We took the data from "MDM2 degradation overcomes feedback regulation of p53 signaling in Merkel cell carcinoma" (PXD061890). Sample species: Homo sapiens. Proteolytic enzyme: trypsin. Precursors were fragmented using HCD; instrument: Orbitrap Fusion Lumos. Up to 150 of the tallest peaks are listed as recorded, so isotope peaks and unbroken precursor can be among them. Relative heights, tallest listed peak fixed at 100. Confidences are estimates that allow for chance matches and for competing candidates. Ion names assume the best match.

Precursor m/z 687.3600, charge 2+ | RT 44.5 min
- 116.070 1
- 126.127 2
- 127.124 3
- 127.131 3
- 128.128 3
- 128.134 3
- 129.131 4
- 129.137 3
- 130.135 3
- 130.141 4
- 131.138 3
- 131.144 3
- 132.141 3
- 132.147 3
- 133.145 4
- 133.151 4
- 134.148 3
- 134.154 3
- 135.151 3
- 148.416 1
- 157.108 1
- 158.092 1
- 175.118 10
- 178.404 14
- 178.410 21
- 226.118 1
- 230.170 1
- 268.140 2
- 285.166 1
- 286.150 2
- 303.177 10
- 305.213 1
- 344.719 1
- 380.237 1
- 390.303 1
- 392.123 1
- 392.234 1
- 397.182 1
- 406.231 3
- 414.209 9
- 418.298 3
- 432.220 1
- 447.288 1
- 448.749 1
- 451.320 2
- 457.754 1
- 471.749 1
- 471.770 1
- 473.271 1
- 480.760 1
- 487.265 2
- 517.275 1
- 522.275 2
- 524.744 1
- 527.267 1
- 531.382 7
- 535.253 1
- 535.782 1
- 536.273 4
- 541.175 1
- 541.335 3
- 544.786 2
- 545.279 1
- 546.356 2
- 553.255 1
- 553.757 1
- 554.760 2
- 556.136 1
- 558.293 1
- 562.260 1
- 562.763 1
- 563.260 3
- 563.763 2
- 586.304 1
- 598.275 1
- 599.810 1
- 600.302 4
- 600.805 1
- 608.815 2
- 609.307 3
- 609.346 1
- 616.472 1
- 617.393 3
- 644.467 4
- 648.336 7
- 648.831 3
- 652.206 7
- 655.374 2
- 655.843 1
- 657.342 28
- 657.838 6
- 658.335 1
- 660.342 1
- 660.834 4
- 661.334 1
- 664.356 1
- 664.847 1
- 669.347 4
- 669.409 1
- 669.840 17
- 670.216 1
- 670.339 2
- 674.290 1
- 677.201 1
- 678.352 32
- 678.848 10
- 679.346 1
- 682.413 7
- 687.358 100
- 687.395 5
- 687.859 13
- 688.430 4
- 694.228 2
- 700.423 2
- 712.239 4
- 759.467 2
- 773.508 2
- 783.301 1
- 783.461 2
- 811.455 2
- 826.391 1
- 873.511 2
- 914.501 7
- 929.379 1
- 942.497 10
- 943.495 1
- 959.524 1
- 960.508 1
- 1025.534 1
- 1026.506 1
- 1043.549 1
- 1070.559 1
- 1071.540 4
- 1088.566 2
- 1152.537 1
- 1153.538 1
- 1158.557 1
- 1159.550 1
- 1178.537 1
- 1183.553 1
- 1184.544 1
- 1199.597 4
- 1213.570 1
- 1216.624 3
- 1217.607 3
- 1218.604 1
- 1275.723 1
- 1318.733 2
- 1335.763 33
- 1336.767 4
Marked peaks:
* 687.36 = p++
* 678.35 = p-H2O++
* 687.86 = p++ isotope
* 175.12 = y1
* 303.18 = y2
* 678.85 = p-H2O++ isotope
* 942.50 = b5
* 414.21 = y3-H2O
* 914.50 = a5
* 531.38 = b2
* 1199.60 = b7
* 644.47 = b3
* 712.24 = y5-H2O
* 130.14 = reporter ion
* 133.15 = reporter ion
* 129.13 = reporter ion
* 1071.54 = b6
* 133.15 = reporter ion
* 128.13 = reporter ion
* 132.15 = reporter ion
* 129.14 = reporter ion
* 418.30 = b1
* 563.26 = y4
* 131.14 = reporter ion
* 135.15 = reporter ion
* 127.13 = reporter ion
* 132.14 = reporter ion
* 127.12 = reporter ion
* 134.15 = reporter ion
* 128.13 = reporter ion
* 130.14 = reporter ion
* 131.14 = reporter ion
* 134.15 = reporter ion
* 126.13 = reporter ion
* 286.15 = y2-NH3
* 811.46 = b4
* 783.46 = a4
* 1043.55 = a6
* 305.21 = tag ion
* 432.22 = y3
* 157.11 = y1-H2O
* 616.47 = a3
* 285.17 = y2-H2O
* 158.09 = y1-NH3
* 679.35 = p-H2O++ 2nd isotope
* 943.50 = b5 isotope
* 556.14 = int(E(+37.95)MEQ)
* 390.30 = a1
Putative peptide: (+304.21)-LLIEMEQR with a calcium ion in place of two protons (+37.947 Da); the site is not settled (0.90)
Observed mass: 1372.705 Da